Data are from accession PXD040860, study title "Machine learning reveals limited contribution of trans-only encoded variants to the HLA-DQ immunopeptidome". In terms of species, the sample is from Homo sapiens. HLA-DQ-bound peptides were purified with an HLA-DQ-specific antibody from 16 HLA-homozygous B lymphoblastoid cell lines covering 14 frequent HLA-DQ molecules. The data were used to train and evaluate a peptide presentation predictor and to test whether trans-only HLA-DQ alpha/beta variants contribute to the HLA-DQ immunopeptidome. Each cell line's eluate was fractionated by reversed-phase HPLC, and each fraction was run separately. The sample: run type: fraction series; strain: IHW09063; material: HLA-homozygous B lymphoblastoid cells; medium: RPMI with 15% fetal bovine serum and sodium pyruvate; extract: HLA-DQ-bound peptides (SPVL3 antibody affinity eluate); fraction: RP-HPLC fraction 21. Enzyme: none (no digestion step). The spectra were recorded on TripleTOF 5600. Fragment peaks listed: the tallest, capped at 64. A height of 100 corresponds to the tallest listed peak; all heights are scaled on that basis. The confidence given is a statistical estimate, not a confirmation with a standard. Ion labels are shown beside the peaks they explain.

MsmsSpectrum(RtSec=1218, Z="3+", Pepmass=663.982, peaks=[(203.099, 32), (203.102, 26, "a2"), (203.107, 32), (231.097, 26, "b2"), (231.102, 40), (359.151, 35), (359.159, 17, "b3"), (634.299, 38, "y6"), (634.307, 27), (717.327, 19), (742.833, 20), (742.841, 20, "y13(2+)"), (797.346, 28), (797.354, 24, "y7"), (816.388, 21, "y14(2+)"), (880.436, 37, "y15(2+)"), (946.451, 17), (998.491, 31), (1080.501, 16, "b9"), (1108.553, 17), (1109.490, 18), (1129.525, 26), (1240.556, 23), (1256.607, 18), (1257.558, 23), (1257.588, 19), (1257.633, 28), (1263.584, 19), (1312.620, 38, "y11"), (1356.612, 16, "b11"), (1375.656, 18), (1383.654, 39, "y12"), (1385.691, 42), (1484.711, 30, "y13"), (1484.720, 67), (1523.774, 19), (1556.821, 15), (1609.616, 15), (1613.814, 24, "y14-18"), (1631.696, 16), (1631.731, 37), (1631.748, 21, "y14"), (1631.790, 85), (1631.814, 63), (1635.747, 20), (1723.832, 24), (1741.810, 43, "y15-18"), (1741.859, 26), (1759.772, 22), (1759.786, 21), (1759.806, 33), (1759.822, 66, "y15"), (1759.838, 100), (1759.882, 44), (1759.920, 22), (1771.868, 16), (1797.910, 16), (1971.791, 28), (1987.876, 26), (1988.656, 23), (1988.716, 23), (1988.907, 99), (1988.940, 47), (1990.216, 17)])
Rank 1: TEQFTAMRDLYMKNGQG (99%)
Modified residues: none | Chemical formula: C84H132N24O28S2 | Share of listed intensity explained: 26% | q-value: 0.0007 | Order not fixed by the main ion series: T1-E2, M7-D9, M12-G17